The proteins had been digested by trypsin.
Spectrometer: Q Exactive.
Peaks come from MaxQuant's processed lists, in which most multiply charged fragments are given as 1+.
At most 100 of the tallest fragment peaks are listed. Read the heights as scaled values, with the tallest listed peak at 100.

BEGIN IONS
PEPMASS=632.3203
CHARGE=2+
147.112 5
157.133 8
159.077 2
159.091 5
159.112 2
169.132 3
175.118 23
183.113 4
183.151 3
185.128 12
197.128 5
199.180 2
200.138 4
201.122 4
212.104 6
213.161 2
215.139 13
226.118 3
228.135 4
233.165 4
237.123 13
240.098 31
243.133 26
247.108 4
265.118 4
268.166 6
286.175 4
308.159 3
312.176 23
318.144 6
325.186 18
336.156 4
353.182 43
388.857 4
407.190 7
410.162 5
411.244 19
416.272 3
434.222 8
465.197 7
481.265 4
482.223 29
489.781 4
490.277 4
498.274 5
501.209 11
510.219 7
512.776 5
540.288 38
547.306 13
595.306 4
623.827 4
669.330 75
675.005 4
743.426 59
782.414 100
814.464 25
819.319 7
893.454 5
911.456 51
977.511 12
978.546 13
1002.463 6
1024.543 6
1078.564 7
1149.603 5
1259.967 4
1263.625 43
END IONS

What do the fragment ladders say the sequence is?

The precursor is at m/z 632.3203, its charge is 2+, and its neutral mass is 1262.626 Da.

y series, reading in from the C-terminus, initial value water plus a proton (19.018):
y1 175.118: +156.100 = R
y2 312.176: +137.058 = H
y3 411.244: +99.068 = V
y4 540.288: +129.044 = E
y5 669.330: +129.042 = E
y6 782.414: +113.084 = L/I
y7 911.456: +129.042 = E
y8 1024.543: +113.087 = L/I
MH+ - last y ion: 239.09 = a stretch that the mass alone does not identify

From a start of one proton (1.007), the b ions read from the N-terminal end:
b? 240.098: +239.091 = a stretch that the mass alone does not identify
b? 353.182: +113.084 = L/I
b? 482.223: +129.041 = E
b? 595.306: +113.083 = L/I

These steps get as far as [239.091 Da]LELEEVHR, leaving the gaps open. Leu and Ile weigh the same, so both are written L.

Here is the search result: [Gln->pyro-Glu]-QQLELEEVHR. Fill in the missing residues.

The gap of 239.091 is [Gln->pyro-Glu]-QQ, calculated 239.091.
Whole peptide: calculated 1262.626 Da, measured 1262.626.

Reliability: 99%
Identified fragments: 175.12 y1, 212.10 a2, 215.14 internal-LE-CO, 240.10 b2, 243.13 internal-LE, 312.18 y2, 325.19 a3, 336.16 b3-NH3, 353.18 b3, 411.24 y3, 465.20 b4-NH3, 482.22 b4, 512.78 y8²⁺, 540.29 y4, 595.31 b5, 669.33 y5, 782.41 y6, 893.45 y7-H2O, 911.46 y7, 1024.54 y8, 1263.63 parent